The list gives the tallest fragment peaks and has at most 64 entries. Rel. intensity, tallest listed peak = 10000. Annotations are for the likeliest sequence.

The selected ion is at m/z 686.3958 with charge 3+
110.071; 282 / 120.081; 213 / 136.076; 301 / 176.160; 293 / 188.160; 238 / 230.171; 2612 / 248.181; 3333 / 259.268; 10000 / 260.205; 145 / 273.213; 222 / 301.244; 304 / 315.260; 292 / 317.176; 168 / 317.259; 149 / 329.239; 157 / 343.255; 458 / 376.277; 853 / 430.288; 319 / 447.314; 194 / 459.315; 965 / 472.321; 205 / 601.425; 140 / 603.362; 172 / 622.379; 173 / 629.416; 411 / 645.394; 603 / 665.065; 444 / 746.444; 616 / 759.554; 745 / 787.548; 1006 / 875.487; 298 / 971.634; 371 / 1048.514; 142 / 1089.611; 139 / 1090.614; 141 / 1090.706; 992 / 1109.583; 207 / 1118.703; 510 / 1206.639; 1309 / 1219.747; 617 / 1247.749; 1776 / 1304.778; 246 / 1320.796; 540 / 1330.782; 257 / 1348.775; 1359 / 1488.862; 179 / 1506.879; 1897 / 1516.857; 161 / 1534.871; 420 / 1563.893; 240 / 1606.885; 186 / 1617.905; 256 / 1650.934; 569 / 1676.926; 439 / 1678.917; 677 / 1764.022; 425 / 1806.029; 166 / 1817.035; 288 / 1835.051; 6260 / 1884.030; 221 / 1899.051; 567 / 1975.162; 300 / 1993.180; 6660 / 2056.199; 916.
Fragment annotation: 376.277: y1, 343.255: b1, 430.288: b2, 787.548: b3, 971.634: b5, 1118.703: b6, 1247.749: b7, 1534.871: b9, 459.315: y2-CH4SO, 645.394: y3-CH4SO, 746.444: y4-CH4SO, 875.487: y5-CH4SO, 1109.583: y7-CH4SO, 1206.639: y8-CH4SO, 1563.893: y9-CH4SO, 1650.934: y10-CH4SO, 1330.782: b8-H2O, 1516.857: b9-H2O, 1617.905: b10-CH4SO, 315.260: a1, 759.554: a3, 1090.706: a6, 1219.747: a7, 1506.879: a9, 665.065: p-CH4SO^3, 120.081: imm F, 230.171: intact tag
Proposed sequence: [TMT6plex]-LSK[TMT6plex]PSFETWM[Oxidation]K[TMT6plex] - 99%
Modified residues: a TMT 6/10/11-plex tag on the N-terminus, a TMT 6/10/11-plex tag on K3, oxidation on M10 and a TMT 6/10/11-plex tag on K11
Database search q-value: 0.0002
Protein: Chromosomal replication initiator protein DnaA (dnaA, P05648)
Residues: 19-29
Species: Bacillus subtilis

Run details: This one is from Bacillus subtilis PY79. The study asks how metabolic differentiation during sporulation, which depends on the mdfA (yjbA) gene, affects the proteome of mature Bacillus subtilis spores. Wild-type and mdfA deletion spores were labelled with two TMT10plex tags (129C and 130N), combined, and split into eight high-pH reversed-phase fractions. Enzymatic digestion was performed using trypsin. Source instrument: Orbitrap Fusion.